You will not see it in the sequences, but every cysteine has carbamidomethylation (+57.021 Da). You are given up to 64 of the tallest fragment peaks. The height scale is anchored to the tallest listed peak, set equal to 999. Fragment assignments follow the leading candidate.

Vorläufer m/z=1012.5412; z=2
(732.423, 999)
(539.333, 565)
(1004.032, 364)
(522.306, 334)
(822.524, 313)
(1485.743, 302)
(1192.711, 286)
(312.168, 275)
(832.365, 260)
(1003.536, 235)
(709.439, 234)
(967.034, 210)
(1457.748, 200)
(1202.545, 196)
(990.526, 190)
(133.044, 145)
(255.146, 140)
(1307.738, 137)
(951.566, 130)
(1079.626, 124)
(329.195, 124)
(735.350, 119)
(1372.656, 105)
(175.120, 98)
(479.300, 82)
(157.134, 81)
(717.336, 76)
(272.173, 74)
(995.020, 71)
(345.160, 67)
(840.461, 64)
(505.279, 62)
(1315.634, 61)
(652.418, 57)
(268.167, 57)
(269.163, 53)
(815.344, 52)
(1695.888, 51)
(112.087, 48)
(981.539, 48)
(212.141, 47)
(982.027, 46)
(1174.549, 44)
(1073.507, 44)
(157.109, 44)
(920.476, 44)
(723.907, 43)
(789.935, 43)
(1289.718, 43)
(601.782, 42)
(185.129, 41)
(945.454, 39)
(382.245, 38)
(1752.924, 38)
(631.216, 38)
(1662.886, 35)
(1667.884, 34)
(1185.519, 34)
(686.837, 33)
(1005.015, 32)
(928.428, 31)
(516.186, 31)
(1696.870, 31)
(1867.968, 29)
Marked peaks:
ion	m/z
y(1)	175.120
y(2)	272.173
y(3)	329.195
y(5)	539.333
y(6)	652.418
y(7)	709.439
y(8)	822.524
y(9)	951.566
y(10)	1079.626
y(11)	1192.711
y(12)	1307.738
y(13)++	732.423
y(14)++	789.935
y(15)++	840.461
y(16)++	920.476
b(2)	185.129
b(3)	345.160
b(6)	717.336
b(7)	832.365
b(8)	945.454
b(9)	1073.507
b(10)	1202.545
b(10)++	601.782
b(11)	1315.634
b(12)	1372.656
b(12)++	686.837
b(13)	1485.743
b(15)	1695.888
y(1)-H2O	157.109
y(2)-NH3	255.146
y(3)-NH3	312.168
y(5)-NH3	522.306
y(12)-H2O	1289.718
y(13)-NH3++	723.907
y(15)-NH3	1662.886
b(7)-NH3	815.344
b(8)-NH3	928.428
b(10)-NH3	1185.519
a(2)	157.134
a(10)	1174.549
a(13)	1457.748
a(15)	1667.884
precursor-H2O++	1003.536
precursor-NH3++	1004.032
internal-GIP	268.167
R-NH3 immonium	112.087
C(cam) immonium	133.044
Sequences that fit:
1) ALCTDRDLQEIGIPLGPR (confidence 0.99)
Modified residues: only the fixed ones | Monoisotopic mass: 2023.0521 Da | Error: +7.8 ppm | From protein: Triacylglycerol hydrolase DDHD2 (DDHD2, O94830) | Protein positions: 417-434 | Protein's organism: Homo sapiens | Observed mass: 2023.068 Da | Residues whose order the peaks leave open: A1-L2, P14-L15

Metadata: The sample comes from Homo sapiens. The sample: strain: 293T; material: cell lysate; genotype: FLAG-DDHD2 overexpression; treatment: oleic acid; extract: anti-FLAG immunoprecipitation. The protease used was trypsin. Run on Orbitrap Fusion Lumos, fragmented with HCD.